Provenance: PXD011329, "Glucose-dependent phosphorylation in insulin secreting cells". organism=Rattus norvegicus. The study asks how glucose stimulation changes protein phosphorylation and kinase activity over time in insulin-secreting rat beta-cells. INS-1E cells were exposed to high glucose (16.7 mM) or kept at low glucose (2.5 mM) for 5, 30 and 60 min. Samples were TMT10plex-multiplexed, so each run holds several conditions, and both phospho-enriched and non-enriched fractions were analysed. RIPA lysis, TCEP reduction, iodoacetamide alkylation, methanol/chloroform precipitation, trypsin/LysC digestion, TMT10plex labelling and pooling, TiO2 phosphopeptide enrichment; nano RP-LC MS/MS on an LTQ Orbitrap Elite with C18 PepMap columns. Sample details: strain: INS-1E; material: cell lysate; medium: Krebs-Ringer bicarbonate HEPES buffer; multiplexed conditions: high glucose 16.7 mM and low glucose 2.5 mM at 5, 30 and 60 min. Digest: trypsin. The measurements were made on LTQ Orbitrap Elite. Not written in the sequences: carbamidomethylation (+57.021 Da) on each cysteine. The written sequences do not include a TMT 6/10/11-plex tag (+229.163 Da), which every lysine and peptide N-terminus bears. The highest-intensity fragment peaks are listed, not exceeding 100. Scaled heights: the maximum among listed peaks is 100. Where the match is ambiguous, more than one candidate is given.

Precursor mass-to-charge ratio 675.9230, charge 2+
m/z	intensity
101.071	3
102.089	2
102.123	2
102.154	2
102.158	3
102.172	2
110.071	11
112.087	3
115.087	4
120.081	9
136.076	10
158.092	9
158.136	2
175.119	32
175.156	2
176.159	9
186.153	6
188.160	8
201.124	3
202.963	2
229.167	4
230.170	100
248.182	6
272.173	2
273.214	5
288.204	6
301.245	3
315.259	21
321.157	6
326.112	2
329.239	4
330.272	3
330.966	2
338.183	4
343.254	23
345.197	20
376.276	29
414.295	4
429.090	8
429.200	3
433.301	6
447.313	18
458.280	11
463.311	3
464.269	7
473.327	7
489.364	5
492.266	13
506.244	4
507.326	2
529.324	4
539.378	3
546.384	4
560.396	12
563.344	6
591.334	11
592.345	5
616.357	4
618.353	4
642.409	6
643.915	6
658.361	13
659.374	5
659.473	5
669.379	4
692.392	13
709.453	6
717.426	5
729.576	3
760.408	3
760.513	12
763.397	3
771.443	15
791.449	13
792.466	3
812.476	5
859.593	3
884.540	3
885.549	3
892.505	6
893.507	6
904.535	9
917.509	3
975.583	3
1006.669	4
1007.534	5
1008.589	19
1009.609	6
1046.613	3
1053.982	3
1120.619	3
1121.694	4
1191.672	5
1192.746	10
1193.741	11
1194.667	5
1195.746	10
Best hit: DFVTVIAK
Match probability: 99%
Next best: none close
PTMs: only the fixed ones | Calculated mass: 1349.8324 Da | Precursor error: -0.7 ppm | Matched intensity: 34% | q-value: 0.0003 | Taxon: Rattus norvegicus | Precursor neutral mass: 1349.831 Da | Order not shown by the fragments: T4-V5
Peak labels:
376.276 → y1
447.313 → y2
560.396 → y3
760.513 → y5
345.197 → b1
492.266 → b2
591.334 → b3
791.449 → b5
904.535 → b6
464.269 → a2
563.344 → a3
120.081 → Imm-F
230.170 → cleaved tag